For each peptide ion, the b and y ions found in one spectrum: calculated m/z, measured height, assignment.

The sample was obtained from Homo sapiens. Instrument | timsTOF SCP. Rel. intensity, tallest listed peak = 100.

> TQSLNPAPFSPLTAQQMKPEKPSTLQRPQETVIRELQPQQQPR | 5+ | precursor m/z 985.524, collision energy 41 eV
272.172, 100 = y2
317.146, 74 = b3
430.230, 78 = b4
544.273, 78 = b5
641.325, 12 = b6
712.362, 33 = b7

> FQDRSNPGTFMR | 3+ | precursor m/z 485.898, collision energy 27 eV
276.134, 35 = b2
306.159, 33 = y2
354.679, 35 = y6^2
451.709, 50 = b8^2
453.228, 37 = y3
455.216, 22 = y8^2
533.267, 40 = y9^2
547.262, 23 = b4
554.276, 55 = y4
590.780, 47 = y10^2
611.297, 100 = y5
634.294, 31 = b5
654.809, 70 = y11^2
708.350, 37 = y6
748.337, 66 = b6
822.393, 27 = y7
909.425, 19 = y8

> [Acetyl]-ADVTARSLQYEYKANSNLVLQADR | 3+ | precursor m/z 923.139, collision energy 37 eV
229.082, 77 = b2
361.183, 62 = y3
429.198, 54 = b4
489.242, 40 = y4
574.291, 77 = b10^2
602.326, 90 = y5
656.336, 92 = b6
664.868, 50 = y12^2
701.394, 57 = y6
720.344, 100 = b12^2
743.368, 30 = b7
746.399, 65 = y13^2
810.921, 43 = y14^2
814.478, 53 = y7
819.910, 92 = b14^2
856.452, 55 = b8
876.931, 62 = b15^2
892.452, 50 = y15^2
928.521, 41 = y8
984.511, 82 = b9
1015.553, 70 = y9
1129.596, 11 = y10
1200.633, 48 = y11
1276.617, 35 = b11

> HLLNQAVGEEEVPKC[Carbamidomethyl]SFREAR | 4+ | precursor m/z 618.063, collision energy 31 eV
246.156, 23 = y2
251.150, 20 = b2
303.672, 24 = b5^2
364.234, 56 = b3
375.199, 17 = y3
388.724, 29 = b7^2
478.277, 51 = b4
575.793, 38 = y9^2
606.336, 51 = b5
625.327, 31 = y10^2
677.373, 52 = b6
678.368, 17 = y5
689.848, 31 = y11^2
754.370, 38 = y12^2
765.400, 8 = y6
776.441, 10 = b7
818.891, 9 = y13^2
833.463, 22 = b8
847.402, 100 = y14^2
896.936, 17 = y15^2
925.431, 10 = y7
1091.548, 4 = b10
1693.796, 4 = y14